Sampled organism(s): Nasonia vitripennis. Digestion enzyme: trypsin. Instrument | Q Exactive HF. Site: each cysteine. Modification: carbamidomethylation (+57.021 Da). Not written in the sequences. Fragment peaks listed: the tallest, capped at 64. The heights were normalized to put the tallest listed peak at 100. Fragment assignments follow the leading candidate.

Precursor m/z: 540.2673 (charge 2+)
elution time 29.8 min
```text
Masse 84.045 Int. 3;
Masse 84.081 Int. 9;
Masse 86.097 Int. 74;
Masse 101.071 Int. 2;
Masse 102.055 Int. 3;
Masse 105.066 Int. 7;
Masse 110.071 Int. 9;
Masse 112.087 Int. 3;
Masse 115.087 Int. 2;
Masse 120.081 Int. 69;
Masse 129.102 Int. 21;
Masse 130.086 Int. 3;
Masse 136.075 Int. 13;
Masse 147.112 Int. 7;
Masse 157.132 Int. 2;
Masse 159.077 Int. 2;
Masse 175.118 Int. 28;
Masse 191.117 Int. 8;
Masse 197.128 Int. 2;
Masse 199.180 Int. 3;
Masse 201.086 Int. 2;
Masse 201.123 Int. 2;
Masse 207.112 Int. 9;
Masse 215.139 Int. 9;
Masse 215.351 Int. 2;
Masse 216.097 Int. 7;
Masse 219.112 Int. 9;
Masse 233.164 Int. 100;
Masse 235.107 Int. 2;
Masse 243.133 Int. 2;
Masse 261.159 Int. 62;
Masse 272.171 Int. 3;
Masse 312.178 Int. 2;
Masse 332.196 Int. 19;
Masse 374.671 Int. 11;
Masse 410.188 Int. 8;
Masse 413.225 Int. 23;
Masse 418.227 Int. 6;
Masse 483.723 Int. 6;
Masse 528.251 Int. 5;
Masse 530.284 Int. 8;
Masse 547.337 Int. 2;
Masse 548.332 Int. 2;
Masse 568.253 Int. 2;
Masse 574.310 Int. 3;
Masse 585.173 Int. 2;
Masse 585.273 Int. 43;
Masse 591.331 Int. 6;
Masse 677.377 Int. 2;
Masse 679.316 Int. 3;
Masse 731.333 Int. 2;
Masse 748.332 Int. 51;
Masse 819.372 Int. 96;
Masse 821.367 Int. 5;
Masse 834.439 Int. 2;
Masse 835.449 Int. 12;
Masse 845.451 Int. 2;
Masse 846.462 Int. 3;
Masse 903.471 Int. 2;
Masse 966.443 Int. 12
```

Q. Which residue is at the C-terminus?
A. It is arginine (R).

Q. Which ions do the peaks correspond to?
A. 175.118 = y1, 312.178 = y2, 413.225 = y3, 528.251 = y4, 585.273 = y5, 748.332 = y6, 374.671 = y6^2, 819.372 = y7, 410.188 = y7^2, 966.443 = y8, 483.723 = y8^2, 261.159 = b2, 332.196 = b3, 233.164 = a2, 191.117 = FA-CO internal, 207.112 = AY-CO internal, 219.112 = FA internal, 235.107 = AY internal, 86.097 = L/I immonium, 110.071 = H immonium, 112.087 = R-NH3 immonium, 120.081 = F immonium, 136.075 = Y immonium

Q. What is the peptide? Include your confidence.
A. LFAYGDTHR
Certainty: secure, 99%

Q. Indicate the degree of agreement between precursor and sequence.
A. That is an error of +0.4 ppm, since the calculated m/z is 540.2671.

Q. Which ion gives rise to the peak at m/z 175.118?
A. At m/z 175.118 the ion is y1, which denotes the last residue (R), charge 1+.

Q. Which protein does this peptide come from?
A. Catalase (A0A7M7QCG1), residues 457 to 465.

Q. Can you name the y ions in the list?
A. y1, y2, y3, y4, y5, y6, y7 and y8.